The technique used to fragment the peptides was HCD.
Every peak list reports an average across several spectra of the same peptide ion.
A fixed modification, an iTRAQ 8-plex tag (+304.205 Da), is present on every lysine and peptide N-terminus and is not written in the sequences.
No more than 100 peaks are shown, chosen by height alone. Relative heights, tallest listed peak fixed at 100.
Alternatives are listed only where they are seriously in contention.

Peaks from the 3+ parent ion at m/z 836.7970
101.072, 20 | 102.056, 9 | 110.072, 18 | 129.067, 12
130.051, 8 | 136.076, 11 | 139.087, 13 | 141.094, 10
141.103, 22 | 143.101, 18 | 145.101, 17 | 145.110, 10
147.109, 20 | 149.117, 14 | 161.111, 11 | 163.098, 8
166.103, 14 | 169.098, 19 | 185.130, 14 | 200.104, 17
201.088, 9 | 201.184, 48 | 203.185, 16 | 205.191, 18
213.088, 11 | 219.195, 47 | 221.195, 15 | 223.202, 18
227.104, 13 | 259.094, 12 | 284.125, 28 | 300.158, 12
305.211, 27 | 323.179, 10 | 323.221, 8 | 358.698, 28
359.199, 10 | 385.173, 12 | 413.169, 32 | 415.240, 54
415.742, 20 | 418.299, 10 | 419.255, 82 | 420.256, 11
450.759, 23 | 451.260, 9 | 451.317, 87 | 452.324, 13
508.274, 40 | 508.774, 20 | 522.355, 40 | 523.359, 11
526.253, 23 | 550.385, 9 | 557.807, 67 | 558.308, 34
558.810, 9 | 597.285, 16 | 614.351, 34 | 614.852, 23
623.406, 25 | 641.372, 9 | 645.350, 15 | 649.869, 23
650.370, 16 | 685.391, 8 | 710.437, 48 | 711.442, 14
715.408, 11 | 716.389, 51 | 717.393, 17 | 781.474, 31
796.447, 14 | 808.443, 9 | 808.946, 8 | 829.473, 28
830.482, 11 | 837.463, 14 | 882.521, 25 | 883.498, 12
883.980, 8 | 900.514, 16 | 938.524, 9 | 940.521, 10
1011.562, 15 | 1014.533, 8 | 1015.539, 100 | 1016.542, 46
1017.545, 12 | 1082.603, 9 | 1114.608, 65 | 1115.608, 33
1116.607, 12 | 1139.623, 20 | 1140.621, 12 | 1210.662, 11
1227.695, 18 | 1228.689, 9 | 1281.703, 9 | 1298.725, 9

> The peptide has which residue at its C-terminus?
Lysine (K)

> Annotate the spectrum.
451.317: y1 +K, 522.355: y2 +A, 623.406: y3 +T, 710.437: y4 +S, 781.474: y5 +A, 882.521: y6 +T, 1011.562: y7 +E, 1082.603: y8 +A, 1139.623: y9 +G, 1210.662: y10 +A, 1281.703: y11 +A, 419.255: b1 +N, 645.350: b3 +PE, 716.389: b4 +A, 829.473: b5 +I, 900.514: b6 +A, 1015.539: b7 +D, 1114.608: b8 +V, 1227.695: b9 +I, 1298.725: b10 +A, 200.104: internal AAG, 300.158: internal IAD, 597.285: internal PEAIAD, 102.056: Imm-E, 305.211: intact tag, 420.256: b1 iso1, 452.324: y1 iso1, 523.359: y2 iso1, 711.442: y4 iso1, 717.393: b4 iso1, 830.482: b5 iso1, 1016.542: b7 iso1, 1017.545: b7 iso2, 1115.608: b8 iso1, 1116.607: b8 iso2, 1140.621: y9 iso1, 1228.689: b9 iso1

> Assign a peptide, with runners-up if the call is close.
NPEAIADVIAAGAETASTAK
Estimated probability: 99%
Other candidates: none

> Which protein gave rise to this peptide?
2-hydroxy-3-oxopropionate reductase (garR, P0ABQ2), residues 32 to 51.